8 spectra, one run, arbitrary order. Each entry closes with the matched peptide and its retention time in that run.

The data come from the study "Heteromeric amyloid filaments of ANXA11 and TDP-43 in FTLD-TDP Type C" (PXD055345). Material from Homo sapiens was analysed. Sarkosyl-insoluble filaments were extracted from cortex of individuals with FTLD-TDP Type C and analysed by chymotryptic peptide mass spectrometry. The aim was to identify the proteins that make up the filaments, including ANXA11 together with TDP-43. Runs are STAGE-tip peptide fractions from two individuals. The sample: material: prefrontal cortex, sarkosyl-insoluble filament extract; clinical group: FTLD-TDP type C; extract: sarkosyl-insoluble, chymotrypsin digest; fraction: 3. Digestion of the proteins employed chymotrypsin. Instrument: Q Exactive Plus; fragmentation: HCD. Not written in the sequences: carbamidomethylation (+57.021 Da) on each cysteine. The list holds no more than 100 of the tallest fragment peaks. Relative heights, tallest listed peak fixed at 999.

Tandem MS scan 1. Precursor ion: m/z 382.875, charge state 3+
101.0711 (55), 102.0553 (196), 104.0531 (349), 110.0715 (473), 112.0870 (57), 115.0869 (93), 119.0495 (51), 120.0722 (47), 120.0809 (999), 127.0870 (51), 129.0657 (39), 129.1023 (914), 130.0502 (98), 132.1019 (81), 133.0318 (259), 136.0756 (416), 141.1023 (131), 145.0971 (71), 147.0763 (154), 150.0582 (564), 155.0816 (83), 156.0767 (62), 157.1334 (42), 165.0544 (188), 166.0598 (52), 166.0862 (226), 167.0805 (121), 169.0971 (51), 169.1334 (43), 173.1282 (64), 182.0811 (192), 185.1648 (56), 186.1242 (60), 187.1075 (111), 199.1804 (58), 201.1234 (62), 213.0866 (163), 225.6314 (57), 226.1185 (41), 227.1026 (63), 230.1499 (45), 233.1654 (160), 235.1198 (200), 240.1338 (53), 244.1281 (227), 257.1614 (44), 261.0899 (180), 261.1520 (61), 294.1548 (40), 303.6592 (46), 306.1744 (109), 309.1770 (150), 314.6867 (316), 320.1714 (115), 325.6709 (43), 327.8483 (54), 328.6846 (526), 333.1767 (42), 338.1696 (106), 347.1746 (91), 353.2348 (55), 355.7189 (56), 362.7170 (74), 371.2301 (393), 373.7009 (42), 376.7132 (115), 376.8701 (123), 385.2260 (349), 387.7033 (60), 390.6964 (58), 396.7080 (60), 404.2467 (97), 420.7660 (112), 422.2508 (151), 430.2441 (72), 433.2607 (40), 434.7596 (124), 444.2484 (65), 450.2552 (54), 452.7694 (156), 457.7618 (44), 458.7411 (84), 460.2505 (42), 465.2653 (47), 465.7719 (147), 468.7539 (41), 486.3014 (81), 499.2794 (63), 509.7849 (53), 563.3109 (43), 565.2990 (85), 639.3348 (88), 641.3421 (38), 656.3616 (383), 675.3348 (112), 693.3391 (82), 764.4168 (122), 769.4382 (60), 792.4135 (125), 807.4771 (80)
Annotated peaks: 150.0582 = y1 +M | 186.1242 = b2 +KG | 422.2508 = b4 +VH | 656.3616 = b6 +PH | 328.6846 = b6++ | 769.4382 = b7 +I | 385.2260 = b7++ | 434.7596 = b8++ +V | 499.2794 = b9++ +E | 261.0899 = y2-H2O | 169.0971 = b2-NH3 | 639.3348 = b6-NH3 | 320.1714 = b6-NH3++ | 376.7132 = b7-NH3++ | 376.8701 = parent-H2O+++ | 294.1548 = GVH internal | 102.0553 = imm(E) | 104.0531 = imm(M) | 110.0715 = imm(H)
Call: KGVHPHIVEM (near certain)
Elution time: 31.4 minutes

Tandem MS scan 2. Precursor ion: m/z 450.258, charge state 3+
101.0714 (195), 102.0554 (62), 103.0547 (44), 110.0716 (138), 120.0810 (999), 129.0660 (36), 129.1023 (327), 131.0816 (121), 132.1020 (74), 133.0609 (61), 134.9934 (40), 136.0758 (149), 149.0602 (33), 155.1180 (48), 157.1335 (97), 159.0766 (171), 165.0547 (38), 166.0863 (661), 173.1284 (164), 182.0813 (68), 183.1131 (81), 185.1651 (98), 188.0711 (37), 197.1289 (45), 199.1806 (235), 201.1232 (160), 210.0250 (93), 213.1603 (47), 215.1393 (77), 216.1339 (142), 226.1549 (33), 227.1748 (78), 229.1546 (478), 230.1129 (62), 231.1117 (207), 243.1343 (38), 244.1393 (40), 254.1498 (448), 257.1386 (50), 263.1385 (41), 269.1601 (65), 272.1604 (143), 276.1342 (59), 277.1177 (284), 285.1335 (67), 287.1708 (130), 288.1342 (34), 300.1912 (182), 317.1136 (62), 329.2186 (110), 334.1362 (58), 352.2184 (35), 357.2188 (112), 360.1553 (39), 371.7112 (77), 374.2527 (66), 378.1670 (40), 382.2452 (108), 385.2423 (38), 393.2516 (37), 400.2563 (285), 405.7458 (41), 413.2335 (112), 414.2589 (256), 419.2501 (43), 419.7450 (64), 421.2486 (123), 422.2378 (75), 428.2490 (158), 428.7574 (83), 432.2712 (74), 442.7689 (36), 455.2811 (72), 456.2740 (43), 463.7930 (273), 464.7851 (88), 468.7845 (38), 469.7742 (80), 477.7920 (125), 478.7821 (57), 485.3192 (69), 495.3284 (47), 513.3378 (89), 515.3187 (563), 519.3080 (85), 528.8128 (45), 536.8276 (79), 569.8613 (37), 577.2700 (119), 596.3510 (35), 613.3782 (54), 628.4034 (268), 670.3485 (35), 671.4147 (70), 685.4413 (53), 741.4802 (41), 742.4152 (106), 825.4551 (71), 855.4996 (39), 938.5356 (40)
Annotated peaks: 166.0863 = y1 +F | 244.1393 = b2 +RS | 357.2188 = b3 +L | 485.3192 = b4 +K | 613.3782 = b5 +Q | 742.4152 = b6 +E | 371.7112 = b6++ | 855.4996 = b7 +I | 428.2490 = b7++ | 477.7920 = b8++ +V | 276.1342 = y2-H2O | 277.1177 = y2-NH3 | 378.1670 = y3-NH3 | 596.3510 = b5-NH3 | 419.2501 = b7-H2O++ | 419.7450 = b7-NH3++ | 468.7845 = b8-H2O++ | 519.3080 = b9-H2O++ | 329.2186 = SLK internal | 101.0714 = imm(Q) | 102.0554 = imm(E) | 120.0810 = imm(F)
Call: RSLKQEIVTQF (near certain)
Elution time: 63.4 minutes

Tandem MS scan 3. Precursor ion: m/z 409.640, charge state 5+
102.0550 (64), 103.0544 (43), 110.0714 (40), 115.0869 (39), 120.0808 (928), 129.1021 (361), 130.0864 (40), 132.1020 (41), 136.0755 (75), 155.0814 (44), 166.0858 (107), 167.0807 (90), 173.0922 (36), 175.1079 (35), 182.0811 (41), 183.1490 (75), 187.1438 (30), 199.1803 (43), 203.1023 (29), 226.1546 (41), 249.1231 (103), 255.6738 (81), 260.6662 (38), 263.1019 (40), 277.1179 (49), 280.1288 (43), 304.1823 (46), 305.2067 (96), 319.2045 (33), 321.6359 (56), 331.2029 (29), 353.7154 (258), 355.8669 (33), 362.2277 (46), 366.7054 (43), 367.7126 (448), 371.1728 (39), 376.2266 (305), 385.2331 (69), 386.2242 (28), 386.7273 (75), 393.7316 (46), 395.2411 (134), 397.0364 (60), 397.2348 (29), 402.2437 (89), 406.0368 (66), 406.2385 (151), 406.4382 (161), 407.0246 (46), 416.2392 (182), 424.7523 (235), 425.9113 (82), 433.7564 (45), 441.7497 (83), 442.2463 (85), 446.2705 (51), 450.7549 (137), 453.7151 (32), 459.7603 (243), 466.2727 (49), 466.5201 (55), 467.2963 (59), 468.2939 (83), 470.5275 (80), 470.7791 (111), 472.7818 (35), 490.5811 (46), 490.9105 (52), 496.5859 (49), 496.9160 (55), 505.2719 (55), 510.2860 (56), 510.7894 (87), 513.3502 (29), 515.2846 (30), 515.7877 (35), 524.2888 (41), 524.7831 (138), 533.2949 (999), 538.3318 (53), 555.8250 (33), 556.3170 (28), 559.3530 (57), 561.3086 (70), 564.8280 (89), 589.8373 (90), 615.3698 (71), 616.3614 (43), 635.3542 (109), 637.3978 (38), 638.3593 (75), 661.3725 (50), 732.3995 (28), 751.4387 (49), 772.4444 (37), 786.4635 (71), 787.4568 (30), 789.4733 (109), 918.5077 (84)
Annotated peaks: 166.0858 = y1 +F | 280.1288 = y2 +N | 505.2719 = y4 +PK | 661.3725 = y5 +R | 789.4733 = y6 +K | 395.2411 = y6++ | 918.5077 = y7 +E | 459.7603 = y7++ | 533.2949 = y8++ +F | 355.8669 = y8+++ | 589.8373 = y9++ +L | 638.3593 = y10++ +P | 425.9113 = y10+++ | 615.3698 = y15+++ | 385.2331 = b7++ | 433.7564 = b8++ +P | 376.2266 = b10+++ +LF | 263.1019 = y2-NH3 | 772.4444 = y6-NH3 | 386.7273 = y6-NH3++ | 450.7549 = y7-H2O++ | 524.2888 = y8-H2O++ | 524.7831 = y8-NH3++ | 538.3318 = b5-H2O | 637.3978 = b6-H2O | 319.2045 = b6-H2O++ | 751.4387 = b7-H2O | 424.7523 = b8-H2O++ | 102.0550 = a1 | 173.0922 = a2 | 406.0368 = parent-H2O^5 | 406.2385 = parent-NH3^5 | 226.1546 = PK internal | 249.1231 = FE-CO internal | 277.1179 = FE internal | 120.0808 = imm(F) | 406.4382 = parent-NH3^5 isotope
Call: EAKKVVNPLFEKRPKNF (near certain)
Elution time: 46.3 minutes

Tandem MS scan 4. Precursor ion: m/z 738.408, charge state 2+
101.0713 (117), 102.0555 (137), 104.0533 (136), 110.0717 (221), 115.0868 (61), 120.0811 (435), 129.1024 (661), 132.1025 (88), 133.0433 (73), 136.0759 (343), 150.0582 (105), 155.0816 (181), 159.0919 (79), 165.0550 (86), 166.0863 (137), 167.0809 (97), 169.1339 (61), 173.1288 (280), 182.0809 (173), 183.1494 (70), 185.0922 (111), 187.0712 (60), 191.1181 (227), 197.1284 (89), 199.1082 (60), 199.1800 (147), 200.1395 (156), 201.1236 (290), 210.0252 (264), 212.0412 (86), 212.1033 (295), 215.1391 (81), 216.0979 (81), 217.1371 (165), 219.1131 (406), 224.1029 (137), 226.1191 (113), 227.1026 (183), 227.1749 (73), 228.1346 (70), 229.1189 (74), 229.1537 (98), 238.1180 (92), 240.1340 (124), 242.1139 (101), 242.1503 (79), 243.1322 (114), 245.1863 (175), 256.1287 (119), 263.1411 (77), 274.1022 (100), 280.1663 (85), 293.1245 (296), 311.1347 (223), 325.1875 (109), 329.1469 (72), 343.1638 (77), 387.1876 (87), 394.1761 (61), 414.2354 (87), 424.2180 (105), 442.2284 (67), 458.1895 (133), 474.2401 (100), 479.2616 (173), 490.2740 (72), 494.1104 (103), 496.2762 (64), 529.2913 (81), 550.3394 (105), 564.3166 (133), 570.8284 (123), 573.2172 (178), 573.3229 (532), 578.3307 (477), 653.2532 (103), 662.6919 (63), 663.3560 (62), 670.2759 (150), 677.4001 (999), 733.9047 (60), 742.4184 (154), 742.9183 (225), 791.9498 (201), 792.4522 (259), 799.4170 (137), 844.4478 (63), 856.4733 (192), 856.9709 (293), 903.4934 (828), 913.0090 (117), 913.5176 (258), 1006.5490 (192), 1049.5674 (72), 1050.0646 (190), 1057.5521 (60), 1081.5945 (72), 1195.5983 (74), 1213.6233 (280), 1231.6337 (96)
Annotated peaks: 132.1025 = y1 +L | 245.1863 = y2 +L | 573.3229 = y6 | 799.4170 = y8 +PE | 227.1749 = b2 +II | 479.2616 = b4 +DH | 578.3307 = b5 +V | 677.4001 = b6 +V | 903.4934 = b8 +PE | 1057.5521 = b10 +PG | 529.2913 = b10++ | 1231.6337 = b12 +SS | 1213.6233 = b12-H2O | 199.1800 = a2 | 550.3394 = a5 | 224.1029 = PGS-H2O internal | 242.1139 = PGS internal | 329.1469 = PGSS internal | 442.2284 = PGSSL internal | 102.0555 = imm(E) | 110.0717 = imm(H)
Call: IIDHVVPEPGSSLL (near certain)
Elution time: 90.5 minutes

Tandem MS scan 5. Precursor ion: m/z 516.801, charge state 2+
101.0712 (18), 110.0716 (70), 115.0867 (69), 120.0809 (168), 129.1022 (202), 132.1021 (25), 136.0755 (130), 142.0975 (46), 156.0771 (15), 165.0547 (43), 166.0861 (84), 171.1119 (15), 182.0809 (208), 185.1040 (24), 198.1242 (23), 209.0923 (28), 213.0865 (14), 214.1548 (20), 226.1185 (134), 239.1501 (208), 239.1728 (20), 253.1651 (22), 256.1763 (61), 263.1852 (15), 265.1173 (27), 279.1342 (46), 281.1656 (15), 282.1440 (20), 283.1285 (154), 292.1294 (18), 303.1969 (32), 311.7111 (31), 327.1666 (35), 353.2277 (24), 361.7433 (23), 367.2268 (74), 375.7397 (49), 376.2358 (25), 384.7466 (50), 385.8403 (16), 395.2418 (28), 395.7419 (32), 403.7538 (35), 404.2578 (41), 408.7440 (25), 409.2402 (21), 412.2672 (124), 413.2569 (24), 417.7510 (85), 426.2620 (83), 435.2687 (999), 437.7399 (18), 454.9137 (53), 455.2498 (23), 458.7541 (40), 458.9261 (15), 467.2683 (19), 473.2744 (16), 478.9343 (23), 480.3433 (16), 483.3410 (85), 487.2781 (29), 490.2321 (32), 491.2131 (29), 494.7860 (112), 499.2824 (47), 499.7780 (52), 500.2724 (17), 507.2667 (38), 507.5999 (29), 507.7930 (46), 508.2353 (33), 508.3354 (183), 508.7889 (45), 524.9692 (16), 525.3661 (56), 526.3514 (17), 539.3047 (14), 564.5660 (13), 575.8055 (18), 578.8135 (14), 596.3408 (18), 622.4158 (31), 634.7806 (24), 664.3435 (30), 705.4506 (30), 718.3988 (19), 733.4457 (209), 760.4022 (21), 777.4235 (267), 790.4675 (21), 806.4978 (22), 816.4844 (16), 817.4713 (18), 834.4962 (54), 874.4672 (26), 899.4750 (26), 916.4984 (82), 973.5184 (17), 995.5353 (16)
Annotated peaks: 182.0809 = y1 +Y | 283.1285 = y2 +T | 508.2353 = y4 +PQ | 664.3435 = y5 +R | 777.4235 = y6 +L | 467.2683 = y7++ +R | 256.1763 = b2 +VR | 525.3661 = b4 +LR | 263.1852 = b4++ | 622.4158 = b5 +P | 311.7111 = b5++ | 375.7397 = b6++ +Q | 426.2620 = b7++ +T | 265.1173 = y2-H2O | 490.2321 = y4-H2O | 491.2131 = y4-NH3 | 760.4022 = y6-NH3 | 916.4984 = y7-NH3 | 458.7541 = y7-NH3++ | 239.1501 = b2-NH3 | 508.3354 = b4-NH3 | 303.1969 = b5-NH3++ | 733.4457 = b6-NH3 | 367.2268 = b6-NH3++ | 834.4962 = b7-NH3 | 417.7510 = b7-NH3++ | 507.7930 = parent-H2O++ | 327.1666 = PQT internal | 101.0712 = imm(Q) | 136.0755 = imm(Y)
Call: VRLRPQTY (near certain)
Elution time: 26.5 minutes

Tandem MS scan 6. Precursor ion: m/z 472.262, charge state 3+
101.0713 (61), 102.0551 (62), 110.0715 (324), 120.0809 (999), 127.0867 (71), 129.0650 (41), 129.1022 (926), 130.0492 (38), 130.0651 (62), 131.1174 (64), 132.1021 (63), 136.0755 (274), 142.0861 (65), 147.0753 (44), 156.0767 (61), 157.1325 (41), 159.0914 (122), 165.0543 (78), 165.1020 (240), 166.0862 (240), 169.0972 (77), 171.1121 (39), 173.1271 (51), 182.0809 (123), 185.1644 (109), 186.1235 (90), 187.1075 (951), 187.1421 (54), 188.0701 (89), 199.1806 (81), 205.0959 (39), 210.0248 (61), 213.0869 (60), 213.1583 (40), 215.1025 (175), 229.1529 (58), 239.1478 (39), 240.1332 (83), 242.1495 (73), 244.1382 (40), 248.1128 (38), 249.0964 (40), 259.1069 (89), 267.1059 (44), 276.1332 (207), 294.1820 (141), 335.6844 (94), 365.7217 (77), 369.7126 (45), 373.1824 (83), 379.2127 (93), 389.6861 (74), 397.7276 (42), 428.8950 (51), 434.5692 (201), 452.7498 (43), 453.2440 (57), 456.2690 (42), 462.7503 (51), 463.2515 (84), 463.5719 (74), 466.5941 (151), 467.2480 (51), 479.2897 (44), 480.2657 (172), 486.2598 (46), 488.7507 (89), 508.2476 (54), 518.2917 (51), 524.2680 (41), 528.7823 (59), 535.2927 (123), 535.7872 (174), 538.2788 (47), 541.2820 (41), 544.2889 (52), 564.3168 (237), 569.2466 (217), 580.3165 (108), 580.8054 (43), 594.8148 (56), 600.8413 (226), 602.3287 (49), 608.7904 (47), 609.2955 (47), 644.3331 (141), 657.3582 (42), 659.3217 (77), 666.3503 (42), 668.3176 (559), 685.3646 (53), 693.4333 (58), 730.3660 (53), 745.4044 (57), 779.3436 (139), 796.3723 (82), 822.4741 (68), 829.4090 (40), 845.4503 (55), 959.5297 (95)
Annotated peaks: 166.0862 = y1 +F | 294.1820 = y2 +K | 479.2897 = y4 +GK | 693.4333 = y6 +TI | 822.4741 = y7 +E | 959.5297 = y8 +H | 480.2657 = y8++ | 544.2889 = y9++ +Q | 600.8413 = y10++ +I | 215.1025 = b2 +DV | 535.2927 = y9-H2O++ | 535.7872 = y9-NH3++ | 187.1075 = a2 | 466.5941 = parent-NH3+++ | 508.2476 = IQHE internal | 101.0713 = imm(Q) | 102.0551 = imm(E) | 110.0715 = imm(H) | 120.0809 = imm(F)
Call: DVIQHETIGKKF (near certain)
Elution time: 41.6 minutes

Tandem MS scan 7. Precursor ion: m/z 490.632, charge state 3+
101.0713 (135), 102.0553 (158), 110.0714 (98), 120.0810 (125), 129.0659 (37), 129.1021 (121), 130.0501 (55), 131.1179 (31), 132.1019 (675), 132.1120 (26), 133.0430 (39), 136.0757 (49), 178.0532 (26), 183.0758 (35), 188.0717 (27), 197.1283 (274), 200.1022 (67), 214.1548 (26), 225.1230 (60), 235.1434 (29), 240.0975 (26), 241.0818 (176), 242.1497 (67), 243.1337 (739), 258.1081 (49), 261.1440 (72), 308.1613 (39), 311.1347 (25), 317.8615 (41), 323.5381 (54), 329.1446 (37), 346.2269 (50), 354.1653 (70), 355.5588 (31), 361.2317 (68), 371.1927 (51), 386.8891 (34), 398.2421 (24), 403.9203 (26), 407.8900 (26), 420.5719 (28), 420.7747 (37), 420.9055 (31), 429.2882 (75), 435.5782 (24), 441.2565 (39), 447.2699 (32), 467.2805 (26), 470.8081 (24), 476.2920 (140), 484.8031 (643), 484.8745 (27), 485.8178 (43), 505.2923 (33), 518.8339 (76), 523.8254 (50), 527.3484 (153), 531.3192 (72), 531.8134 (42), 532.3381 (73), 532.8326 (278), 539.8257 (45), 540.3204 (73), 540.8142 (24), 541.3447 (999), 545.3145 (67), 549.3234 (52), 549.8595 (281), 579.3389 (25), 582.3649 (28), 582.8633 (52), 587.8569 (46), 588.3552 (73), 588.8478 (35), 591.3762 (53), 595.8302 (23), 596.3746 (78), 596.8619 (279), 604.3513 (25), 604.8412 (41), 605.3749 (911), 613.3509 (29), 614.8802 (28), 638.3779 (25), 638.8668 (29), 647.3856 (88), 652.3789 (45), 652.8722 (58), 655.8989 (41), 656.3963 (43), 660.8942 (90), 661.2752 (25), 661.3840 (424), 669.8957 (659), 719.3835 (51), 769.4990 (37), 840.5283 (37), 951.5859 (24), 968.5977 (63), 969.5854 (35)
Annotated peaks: 132.1019 = y1 +L | 261.1440 = y2 +E | 769.4990 = b6 | 420.7747 = b7++ +A | 968.5977 = b8 +Q | 484.8031 = b8++ | 541.3447 = b9++ +L | 605.3749 = b10++ +Q | 669.8957 = b11++ +E | 243.1337 = y2-H2O | 371.1927 = y3-H2O | 476.2920 = b8-NH3++ | 532.3381 = b9-H2O++ | 532.8326 = b9-NH3++ | 596.3746 = b10-H2O++ | 596.8619 = b10-NH3++ | 660.8942 = b11-H2O++ | 661.3840 = b11-NH3++ | 200.1022 = AQ internal | 214.1548 = QL-CO internal | 240.0975 = QE-H2O internal | 242.1497 = QL internal | 258.1081 = QE internal | 311.1347 = EAQ-H2O internal | 329.1446 = EAQ internal | 101.0713 = imm(Q) | 102.0553 = imm(E)
Call: KRKKVEAQLQEL (near certain)
Elution time: 28.5 minutes

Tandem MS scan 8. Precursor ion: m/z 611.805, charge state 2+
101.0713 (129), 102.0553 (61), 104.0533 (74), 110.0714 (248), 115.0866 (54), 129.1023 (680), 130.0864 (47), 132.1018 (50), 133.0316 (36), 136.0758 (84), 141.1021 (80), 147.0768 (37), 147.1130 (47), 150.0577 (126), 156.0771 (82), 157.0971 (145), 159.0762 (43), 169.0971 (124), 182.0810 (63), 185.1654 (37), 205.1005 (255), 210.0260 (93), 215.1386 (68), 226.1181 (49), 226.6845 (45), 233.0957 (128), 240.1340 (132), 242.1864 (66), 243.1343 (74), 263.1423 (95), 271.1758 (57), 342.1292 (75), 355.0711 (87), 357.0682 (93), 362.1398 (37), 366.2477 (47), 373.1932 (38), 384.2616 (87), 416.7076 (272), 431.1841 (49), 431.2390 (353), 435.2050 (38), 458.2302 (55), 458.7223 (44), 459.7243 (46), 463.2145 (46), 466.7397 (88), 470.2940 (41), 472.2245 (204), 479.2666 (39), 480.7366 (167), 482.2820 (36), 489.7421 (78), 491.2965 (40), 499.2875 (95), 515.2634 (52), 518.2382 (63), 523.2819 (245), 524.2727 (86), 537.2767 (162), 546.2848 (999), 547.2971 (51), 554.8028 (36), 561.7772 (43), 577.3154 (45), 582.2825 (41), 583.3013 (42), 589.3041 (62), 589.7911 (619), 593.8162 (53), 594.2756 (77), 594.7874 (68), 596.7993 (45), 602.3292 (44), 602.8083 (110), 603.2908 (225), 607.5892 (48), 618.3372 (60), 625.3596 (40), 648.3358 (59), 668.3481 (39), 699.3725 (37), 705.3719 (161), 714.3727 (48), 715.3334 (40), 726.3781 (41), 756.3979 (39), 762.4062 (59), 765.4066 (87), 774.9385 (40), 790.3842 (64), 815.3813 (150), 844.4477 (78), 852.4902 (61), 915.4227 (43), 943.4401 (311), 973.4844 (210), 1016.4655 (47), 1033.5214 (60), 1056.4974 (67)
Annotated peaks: 150.0577 = y1 +M | 263.1423 = y2 +I | 547.2971 = y4 +RQ | 618.3372 = y5 +A | 705.3719 = y6 +S | 431.2390 = y7++ +R | 233.0957 = b2 +TM | 362.1398 = b3 +E | 518.2382 = b4 +R | 416.7076 = b7++ +SAR | 480.7366 = b8++ +Q | 537.2767 = b9++ +I | 844.4477 = y7-NH3 | 973.4844 = y8-NH3 | 815.3813 = b7-NH3 | 943.4401 = b8-NH3 | 472.2245 = b8-NH3++ | 205.1005 = a2 | 603.2908 = parent-NH3++ | 101.0713 = imm(Q) | 102.0553 = imm(E) | 104.0533 = imm(M)
Call: TMERSARQIM (near certain)
Elution time: 28.3 minutes